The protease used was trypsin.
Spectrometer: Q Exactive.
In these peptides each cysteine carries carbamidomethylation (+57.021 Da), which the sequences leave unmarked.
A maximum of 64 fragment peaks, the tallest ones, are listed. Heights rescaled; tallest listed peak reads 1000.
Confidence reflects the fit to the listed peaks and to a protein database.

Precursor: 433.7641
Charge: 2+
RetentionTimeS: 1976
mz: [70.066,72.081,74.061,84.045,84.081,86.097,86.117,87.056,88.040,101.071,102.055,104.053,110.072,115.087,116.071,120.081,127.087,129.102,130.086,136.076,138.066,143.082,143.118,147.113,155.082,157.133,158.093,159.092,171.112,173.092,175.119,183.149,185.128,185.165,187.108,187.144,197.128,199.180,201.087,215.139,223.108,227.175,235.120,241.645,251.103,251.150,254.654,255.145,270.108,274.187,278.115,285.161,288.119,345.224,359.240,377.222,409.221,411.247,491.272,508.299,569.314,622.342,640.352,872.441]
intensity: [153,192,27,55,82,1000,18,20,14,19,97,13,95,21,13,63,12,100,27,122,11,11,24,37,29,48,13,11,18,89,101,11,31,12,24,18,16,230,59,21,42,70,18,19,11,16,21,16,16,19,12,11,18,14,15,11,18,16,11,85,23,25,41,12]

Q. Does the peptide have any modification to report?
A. No modification to report.

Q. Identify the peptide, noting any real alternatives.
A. LLAKEHR
Certainty: 85%
Competing matches: anything else [15%]

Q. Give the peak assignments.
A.
175.119,y1
569.314,y4
285.161,y4++
640.352,y5
377.222,y6++
227.175,b2
158.093,y1-NH3
622.342,y5-H2O
199.180,a2
157.133,int LA-CO
185.128,int LA
84.045,imm(E-H2O)
84.081,imm(K-NH3)
86.097,imm(L/I)
102.055,imm(E)
110.072,imm(H)

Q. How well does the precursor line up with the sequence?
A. Error in ppm: +0.3 (calculated m/z 433.7640).

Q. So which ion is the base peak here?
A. The peak at m/z 86.097 is assigned to imm(L/I), which represents the immonium ion of leucine or isoleucine.

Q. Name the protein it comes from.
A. Uncharacterized protein (PANT1444_LOCUS10868, A0A7S0HPS6), residues 144 to 150.